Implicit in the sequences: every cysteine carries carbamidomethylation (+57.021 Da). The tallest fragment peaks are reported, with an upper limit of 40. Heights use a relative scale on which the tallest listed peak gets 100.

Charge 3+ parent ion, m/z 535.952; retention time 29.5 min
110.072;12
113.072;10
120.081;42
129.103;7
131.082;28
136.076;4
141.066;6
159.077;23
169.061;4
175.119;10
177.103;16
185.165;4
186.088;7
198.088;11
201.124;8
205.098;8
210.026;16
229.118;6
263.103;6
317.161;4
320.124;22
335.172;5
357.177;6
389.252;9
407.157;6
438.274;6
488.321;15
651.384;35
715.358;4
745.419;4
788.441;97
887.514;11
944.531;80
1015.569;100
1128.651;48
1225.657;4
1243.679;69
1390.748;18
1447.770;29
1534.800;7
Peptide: ASGFDLAGVHYVTLR
Match probability: 0.99
Mods: none
Molecular formula: C73H112N20O21
Bond coverage: 13 of 14
From protein: Profilin (ACA1_396950, L8HBF6)
Organism: Acanthamoeba castellanii
Precursor neutral mass: 1604.834 Da
Order not shown by the fragments: T13-L14
Peaks accounted for: y9 (1015.57) | y6 (788.44) | y8 (944.53) | y11 (1243.68) | y10 (1128.65) | imm(F) (120.08) | y5 (651.38) | y13 (1447.77) | a2 (131.08) | b2 (159.08) | int. GFD (320.12) | y12 (1390.75) | int. GF-CO (177.10) | y4 (488.32) | imm(H) (110.07) | y7 (887.51) | b3-H2O (198.09) | y1 (175.12) | y3 (389.25) | int. GF (205.10) | int. VT (201.12) | y14 (1534.80) | b2-H2O (141.07) | int. FD (263.10) | int. SGFD (407.16) | int. DL (229.12) | int. DLAG (357.18) | imm(Y) (136.08)

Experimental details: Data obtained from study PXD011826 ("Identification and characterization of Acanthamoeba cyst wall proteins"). The sample was obtained from Acanthamoeba castellanii str. Neff. The sample: strain: Neff; material: purified mature cyst walls. The protease here was trypsin.